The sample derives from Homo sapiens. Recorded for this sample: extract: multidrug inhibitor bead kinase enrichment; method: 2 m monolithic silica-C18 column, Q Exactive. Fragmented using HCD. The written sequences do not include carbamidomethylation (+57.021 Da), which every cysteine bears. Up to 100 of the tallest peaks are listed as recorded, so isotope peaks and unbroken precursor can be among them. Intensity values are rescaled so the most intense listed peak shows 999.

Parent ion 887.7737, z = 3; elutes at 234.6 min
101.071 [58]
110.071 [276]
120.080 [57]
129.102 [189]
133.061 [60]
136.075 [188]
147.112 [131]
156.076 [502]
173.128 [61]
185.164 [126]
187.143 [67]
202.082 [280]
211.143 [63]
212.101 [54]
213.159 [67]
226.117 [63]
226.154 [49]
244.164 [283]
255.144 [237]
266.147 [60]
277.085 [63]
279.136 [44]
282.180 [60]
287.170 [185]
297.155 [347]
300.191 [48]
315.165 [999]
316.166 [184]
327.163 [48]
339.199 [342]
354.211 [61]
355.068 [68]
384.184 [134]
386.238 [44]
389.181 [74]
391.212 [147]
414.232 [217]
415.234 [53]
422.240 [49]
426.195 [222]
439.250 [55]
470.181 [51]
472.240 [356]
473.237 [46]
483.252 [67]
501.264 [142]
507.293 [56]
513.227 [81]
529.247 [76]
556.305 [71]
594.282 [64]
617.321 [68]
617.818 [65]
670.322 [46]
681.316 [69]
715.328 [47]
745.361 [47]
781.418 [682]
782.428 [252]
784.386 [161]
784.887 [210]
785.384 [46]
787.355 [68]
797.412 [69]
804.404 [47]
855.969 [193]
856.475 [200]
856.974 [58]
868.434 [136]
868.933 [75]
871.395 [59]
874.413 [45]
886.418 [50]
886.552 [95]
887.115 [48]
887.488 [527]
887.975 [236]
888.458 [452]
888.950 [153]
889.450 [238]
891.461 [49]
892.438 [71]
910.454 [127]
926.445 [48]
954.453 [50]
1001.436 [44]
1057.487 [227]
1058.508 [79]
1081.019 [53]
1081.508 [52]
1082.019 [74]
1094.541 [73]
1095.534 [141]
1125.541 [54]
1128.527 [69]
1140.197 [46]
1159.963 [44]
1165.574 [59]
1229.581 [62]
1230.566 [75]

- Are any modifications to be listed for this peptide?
  Yes: oxidation on M17.

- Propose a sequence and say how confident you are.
  NSLVSPAQEPAPLQTAM[Oxidation]EPQTTVVH - near certain

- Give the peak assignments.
  b3 = 315.165; y7 = 781.418; y1 = 156.076; b3-H2O = 297.155; internal-PLQ = 339.199; b2 = 202.082; Imm-H = 110.071; y7 isotope = 782.428; y2 = 255.144; y9 = 1057.487; internal-PAQE = 426.195; b4 = 414.232; y14++ isotope = 784.887; a3 = 287.170; b3 isotope = 316.166; y14++ = 784.386; y7++ = 391.212; b5 = 501.264; y16++ = 868.434; internal-SPAQ = 384.184; y8 = 910.454; internal-LV-CO = 185.164; y9++ = 529.247; y16++ isotope = 868.933; b11 = 1094.541; y5 = 556.305; y8-H2O = 892.438; b8 = 797.412; y10 = 1128.527; internal-LV = 213.159; b5-H2O = 483.252; internal-PAQEPA = 594.282; internal-PL = 211.143; internal-PQ = 226.117; internal-M[Oxidation]E = 277.085; y11 = 1229.581; y3 = 354.211; internal-APL = 282.180; internal-PAP = 266.147; y22-NH3++ = 1165.574; Imm-Q = 101.071; internal-PAPLQ = 507.293; y20++ = 1081.019; b4 isotope = 415.234; b9 = 926.445; internal-SLV = 300.191; internal-PQT = 327.163; y12-H2O++ = 670.322; y14++ 2nd isotope = 785.384; a4 = 386.238

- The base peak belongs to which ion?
  m/z 315.165 corresponds to b3, i.e. the first 3 residues (NSL), charge 1+.

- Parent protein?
  Calcium/calmodulin-dependent protein kinase type II subunit gamma (CAMK2G, Q13555), residues 348 to 372.